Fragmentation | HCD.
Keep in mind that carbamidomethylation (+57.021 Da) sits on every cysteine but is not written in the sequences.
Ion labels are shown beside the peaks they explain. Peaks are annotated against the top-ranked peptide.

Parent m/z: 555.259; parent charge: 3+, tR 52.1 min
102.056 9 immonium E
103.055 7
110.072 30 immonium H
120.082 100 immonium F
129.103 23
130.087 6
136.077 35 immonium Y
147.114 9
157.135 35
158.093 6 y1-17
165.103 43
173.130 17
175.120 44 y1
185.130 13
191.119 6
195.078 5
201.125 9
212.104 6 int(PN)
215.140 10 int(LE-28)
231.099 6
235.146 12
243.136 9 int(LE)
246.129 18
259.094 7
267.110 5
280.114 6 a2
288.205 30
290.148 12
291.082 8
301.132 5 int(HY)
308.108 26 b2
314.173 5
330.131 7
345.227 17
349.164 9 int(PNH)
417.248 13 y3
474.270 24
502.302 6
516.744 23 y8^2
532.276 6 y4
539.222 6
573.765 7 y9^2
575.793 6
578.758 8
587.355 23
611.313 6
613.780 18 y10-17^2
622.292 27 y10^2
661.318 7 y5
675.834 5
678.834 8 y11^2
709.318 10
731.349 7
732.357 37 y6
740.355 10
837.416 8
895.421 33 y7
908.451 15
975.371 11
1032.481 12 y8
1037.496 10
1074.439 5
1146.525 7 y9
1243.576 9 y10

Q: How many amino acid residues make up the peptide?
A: 13 residues long.

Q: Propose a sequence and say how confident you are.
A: FCIPNHYAEDLER
P(correct): 0.99

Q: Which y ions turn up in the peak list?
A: y1, y3, y4, y5, y6, y7, y8, y9, y10 and y11.

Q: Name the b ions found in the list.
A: b2.

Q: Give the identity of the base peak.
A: The identity of the m/z 120.082 peak is immonium F: the immonium ion of phenylalanine.

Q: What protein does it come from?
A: Hypoxanthine-guanine phosphoribosyltransferase (HPRT1, P00492), residues 22 to 34.